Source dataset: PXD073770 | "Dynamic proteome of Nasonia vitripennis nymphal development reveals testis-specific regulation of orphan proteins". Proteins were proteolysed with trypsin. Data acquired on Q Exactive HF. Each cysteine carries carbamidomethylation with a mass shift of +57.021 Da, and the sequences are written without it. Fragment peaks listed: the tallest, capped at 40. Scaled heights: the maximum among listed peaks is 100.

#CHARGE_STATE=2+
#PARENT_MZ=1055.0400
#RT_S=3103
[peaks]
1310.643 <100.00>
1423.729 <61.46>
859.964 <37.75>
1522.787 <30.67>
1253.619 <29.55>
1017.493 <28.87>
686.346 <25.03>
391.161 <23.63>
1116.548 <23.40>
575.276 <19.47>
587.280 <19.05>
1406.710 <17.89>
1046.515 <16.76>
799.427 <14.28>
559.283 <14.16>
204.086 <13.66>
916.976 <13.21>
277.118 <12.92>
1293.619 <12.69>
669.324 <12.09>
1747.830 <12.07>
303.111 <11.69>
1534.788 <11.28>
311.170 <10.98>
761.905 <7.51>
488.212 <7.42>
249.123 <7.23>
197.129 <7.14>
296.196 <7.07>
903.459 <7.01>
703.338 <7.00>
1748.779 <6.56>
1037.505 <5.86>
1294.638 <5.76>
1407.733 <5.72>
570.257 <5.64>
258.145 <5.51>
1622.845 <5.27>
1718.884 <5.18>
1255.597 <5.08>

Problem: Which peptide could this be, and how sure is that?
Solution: FENPVVIGHVNSLQGNQEK
How sure: near certain
Could also be: none in contention

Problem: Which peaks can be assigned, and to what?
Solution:
m/z 197.129: internal PV
m/z 249.123: a2
m/z 258.145: y2-H2O
m/z 277.118: b2
m/z 296.196: internal PVV
m/z 311.170: internal NPV
m/z 391.161: b3
m/z 488.212: b4
m/z 559.283: a5
m/z 570.257: b5-NH3
m/z 575.276: y5
m/z 587.280: b5
m/z 669.324: b6-NH3
m/z 686.346: b6
m/z 703.338: y6
m/z 761.905: y14^2
m/z 799.427: b7
m/z 859.964: y16^2
m/z 903.459: y8
m/z 916.976: y17^2
m/z 1017.493: y9
m/z 1046.515: precursor-NH3^2
m/z 1116.548: y10
m/z 1253.619: y11
m/z 1293.619: y12-NH3
m/z 1310.643: y12
m/z 1406.710: y13-NH3
m/z 1423.729: y13
m/z 1522.787: y14
m/z 1534.788: b14
m/z 1718.884: y16

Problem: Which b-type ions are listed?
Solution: b2, b3, b4, b5, b6, b7 and b14.

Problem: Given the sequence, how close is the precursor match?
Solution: Computed m/z 1055.0398, giving +0.2 ppm error.

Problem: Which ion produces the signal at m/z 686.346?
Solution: Identity of m/z 686.346: b6 - the first 6 residues (FENPVV), charge 1+.